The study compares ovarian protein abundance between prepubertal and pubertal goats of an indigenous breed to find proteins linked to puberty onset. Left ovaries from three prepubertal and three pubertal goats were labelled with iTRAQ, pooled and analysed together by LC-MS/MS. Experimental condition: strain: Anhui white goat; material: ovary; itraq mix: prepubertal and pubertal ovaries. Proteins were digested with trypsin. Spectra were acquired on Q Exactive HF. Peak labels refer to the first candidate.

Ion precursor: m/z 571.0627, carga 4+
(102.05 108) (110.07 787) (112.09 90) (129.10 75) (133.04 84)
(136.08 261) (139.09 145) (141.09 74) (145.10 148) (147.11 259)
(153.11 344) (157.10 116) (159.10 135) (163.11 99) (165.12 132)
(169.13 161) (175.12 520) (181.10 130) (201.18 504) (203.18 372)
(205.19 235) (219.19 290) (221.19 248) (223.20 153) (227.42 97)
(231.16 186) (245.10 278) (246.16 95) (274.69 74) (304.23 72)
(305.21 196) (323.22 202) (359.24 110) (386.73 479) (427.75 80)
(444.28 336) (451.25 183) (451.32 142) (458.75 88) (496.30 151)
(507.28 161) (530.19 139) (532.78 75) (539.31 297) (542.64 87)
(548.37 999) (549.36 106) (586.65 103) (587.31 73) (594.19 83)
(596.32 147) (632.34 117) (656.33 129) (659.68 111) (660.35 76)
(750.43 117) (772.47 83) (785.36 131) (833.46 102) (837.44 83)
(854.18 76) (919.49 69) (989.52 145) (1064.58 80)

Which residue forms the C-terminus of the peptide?
R (arginine).

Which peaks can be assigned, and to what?
immonium E (102.05), immonium H (110.07), immonium R-NH3 (112.09), immonium C(cam) (133.04), immonium Y (136.08), y1 (175.12), b1²⁺ (231.16), y2 (246.16), y3 (359.24), b4²⁺ (386.73), b5²⁺ (451.25), y4 (496.30), b6²⁺ (532.78), b8³⁺ (542.64), y5 (656.33), b4 (772.47), y6 (785.36), b6 (1064.58)

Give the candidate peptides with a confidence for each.
[+304.2054]-RPVDEYK[+304.2054]EC[+57.0215]HLAR (0.99)

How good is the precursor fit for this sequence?
Error in ppm: -1.8 (calculated m/z 571.0637).

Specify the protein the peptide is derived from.
Transferrin-like domain-containing protein (LOC102172488, A0A452EW27), residues 252 to 264 (other genes whose proteins hold it: 1).